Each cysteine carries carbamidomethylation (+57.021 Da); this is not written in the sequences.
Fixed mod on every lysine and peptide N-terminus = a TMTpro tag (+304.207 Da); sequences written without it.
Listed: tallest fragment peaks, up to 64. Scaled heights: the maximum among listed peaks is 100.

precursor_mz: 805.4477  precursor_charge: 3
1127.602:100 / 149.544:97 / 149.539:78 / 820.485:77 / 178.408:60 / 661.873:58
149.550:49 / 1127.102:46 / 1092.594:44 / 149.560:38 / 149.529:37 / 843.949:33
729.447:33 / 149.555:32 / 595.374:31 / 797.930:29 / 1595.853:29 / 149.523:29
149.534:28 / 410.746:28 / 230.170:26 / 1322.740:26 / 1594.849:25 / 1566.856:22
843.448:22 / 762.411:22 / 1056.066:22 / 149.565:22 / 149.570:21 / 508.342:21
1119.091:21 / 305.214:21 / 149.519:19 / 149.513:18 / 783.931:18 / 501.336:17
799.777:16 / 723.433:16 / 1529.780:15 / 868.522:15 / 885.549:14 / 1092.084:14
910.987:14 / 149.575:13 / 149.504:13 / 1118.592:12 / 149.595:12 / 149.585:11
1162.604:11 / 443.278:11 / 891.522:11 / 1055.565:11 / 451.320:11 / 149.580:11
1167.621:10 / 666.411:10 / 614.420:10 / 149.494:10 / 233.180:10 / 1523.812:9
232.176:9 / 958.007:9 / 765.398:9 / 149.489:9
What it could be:
1. PVLDRPPQDSNAPGASGK (99%)
Modified residues: only the fixed ones; Molecular formula: C92[13C]14H174N26[15N]4O33; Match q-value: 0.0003; Organism: Homo sapiens
Matched peaks: whole tag (305.214), y6++ (410.746), b5++ (443.278), y1+ (451.320), b2+ (501.336), y2+ (508.342), y3+ (595.374), b3+ (614.420), b9++ (661.873), y4+ (666.411), y5+ (723.433), b4+ (729.447), b11++ (762.411), y13++ (765.398), b12++ (797.930), precursor-NH3+++ (799.777), y6+ (820.485), y14++ (843.448), y14++ iso1 (843.949), b5-NH3+ (868.522), b5+ (885.549), y7+ (891.522), y9+ (1092.594), b9+ (1322.740), b11+ (1523.812), y13+ (1529.780), a12+ (1566.856), b12+ (1594.849), b12+ iso1 (1595.853)

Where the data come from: The biological material was derived from Homo sapiens. Conditions of this sample: strain: HCT116; material: cell lysate; extract: soluble fraction after 48-58 °C heat gradient; multiplexed treatments: water control, O-acetyl-ADP-ribose, ADP-ribose, nicotinamide, NAD, AMP (1 mM each). The peptides result from digestion with trypsin. Measured on Orbitrap Fusion Lumos (HCD).